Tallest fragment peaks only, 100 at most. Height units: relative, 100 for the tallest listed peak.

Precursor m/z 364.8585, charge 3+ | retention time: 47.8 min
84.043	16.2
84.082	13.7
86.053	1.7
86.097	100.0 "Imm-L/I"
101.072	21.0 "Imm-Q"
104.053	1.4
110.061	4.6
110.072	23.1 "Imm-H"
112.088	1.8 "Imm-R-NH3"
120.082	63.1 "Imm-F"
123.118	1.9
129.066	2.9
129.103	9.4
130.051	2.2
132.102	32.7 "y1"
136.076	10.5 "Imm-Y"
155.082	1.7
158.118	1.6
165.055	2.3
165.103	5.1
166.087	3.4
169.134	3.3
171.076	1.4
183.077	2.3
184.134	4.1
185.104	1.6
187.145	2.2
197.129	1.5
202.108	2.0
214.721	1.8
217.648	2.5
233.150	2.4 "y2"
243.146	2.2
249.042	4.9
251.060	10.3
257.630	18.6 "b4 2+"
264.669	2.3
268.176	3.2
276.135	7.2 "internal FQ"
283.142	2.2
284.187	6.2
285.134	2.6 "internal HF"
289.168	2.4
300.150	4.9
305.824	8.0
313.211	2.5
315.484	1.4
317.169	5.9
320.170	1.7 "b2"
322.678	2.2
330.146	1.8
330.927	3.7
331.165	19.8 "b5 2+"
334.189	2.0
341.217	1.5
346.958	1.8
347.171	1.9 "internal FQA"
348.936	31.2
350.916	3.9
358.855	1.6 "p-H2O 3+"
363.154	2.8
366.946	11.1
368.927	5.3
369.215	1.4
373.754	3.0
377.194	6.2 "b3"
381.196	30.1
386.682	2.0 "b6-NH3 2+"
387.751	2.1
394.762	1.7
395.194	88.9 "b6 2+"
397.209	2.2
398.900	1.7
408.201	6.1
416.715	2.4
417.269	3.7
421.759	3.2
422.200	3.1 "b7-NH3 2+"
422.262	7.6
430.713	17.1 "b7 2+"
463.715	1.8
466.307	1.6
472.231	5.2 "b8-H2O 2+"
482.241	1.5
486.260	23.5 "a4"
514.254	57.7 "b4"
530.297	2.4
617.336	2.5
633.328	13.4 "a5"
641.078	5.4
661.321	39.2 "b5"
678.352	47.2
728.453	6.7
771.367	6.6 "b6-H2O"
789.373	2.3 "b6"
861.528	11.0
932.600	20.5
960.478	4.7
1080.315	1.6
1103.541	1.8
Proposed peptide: RYGHFQATI [almost certain, 99%]
Modified residues: none
Elemental formula: C50H73N15O13
Calculated monoisotopic mass: 1091.5512 Da
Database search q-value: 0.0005
From protein: Transmembrane glycoprotein NMB (GPNMB, Q14956)
Protein positions: 373-381
Protein's organism: Homo sapiens
Neutral mass: 1091.554 Da
Residues the ladder does not order: R1-Y2

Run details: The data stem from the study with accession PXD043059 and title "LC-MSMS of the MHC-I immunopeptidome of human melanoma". Sampled organism(s): Homo sapiens. Conditions of this sample: extract: MHC class I immunoprecipitated peptides. No enzymatic digestion preceded the measurement of these peptides. Instrument used: orbitrap.